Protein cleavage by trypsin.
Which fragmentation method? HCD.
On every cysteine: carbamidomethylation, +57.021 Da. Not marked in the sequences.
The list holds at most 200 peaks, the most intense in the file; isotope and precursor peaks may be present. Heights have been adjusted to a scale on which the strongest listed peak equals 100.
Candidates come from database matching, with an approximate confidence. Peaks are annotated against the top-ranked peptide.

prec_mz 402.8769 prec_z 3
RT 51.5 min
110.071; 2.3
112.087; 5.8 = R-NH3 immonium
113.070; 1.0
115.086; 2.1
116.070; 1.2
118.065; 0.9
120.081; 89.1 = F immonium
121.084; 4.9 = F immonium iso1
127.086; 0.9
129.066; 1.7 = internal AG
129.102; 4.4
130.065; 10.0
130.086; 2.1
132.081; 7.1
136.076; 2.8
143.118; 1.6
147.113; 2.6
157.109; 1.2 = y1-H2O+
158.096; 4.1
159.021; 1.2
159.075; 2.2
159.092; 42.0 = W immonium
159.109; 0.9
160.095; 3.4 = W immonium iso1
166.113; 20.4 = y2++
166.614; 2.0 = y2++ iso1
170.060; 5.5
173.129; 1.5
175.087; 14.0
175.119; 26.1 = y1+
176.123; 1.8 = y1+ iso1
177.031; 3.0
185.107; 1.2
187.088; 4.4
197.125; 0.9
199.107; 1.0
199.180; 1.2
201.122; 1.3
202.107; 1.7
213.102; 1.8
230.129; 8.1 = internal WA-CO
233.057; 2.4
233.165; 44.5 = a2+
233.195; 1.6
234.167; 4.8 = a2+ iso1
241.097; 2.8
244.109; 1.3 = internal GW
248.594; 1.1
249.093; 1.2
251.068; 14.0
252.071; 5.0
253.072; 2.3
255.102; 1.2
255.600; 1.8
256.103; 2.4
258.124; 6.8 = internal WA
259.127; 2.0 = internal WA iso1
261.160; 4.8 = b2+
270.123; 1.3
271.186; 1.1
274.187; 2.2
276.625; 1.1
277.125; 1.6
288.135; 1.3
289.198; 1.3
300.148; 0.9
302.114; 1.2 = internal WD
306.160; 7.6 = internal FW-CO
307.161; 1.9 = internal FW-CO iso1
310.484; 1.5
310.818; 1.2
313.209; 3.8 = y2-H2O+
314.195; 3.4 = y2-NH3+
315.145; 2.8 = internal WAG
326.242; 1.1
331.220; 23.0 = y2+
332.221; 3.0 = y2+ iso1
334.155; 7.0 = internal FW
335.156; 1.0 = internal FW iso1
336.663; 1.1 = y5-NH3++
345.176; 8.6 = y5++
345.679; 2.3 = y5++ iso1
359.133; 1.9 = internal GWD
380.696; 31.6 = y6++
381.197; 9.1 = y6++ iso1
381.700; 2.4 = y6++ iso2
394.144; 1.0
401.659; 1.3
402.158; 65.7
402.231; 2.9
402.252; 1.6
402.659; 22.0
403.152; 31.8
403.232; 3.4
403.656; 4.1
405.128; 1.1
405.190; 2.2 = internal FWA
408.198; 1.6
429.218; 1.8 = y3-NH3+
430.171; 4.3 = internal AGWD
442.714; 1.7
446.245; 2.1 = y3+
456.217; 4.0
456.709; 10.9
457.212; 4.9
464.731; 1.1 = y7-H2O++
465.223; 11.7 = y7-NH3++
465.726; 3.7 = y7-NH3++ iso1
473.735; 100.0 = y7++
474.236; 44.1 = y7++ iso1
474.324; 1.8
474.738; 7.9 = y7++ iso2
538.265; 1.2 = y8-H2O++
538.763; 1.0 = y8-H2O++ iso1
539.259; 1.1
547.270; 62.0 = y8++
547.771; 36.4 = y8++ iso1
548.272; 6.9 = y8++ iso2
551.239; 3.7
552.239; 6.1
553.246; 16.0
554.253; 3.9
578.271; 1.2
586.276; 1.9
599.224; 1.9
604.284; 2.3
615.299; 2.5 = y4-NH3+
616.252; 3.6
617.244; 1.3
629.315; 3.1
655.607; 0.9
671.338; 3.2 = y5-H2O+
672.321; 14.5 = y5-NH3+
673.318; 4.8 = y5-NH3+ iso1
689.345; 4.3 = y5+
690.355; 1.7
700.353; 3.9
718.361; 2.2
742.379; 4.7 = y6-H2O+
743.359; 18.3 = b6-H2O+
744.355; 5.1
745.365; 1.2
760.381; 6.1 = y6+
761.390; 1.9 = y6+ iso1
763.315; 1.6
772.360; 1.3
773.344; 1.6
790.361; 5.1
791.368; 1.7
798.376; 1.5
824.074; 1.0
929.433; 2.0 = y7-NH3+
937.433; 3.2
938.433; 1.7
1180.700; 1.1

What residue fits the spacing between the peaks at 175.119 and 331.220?
The observed gap, 156.101, agrees with the residue mass of arginine (R), 156.101.

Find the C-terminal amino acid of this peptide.
Residue: arginine (R).

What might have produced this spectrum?
LFWAGWDRR
Probability: 99%

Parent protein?
Lysyl endopeptidase (Q7M135, Lysobacter enzymogenes), residues 129 to 137; the same sequence is also encoded elsewhere (other genes: 1).

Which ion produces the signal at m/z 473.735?
The ion y7++ accounts for m/z 473.735: the last 7 residues (WAGWDRR), charge 2+.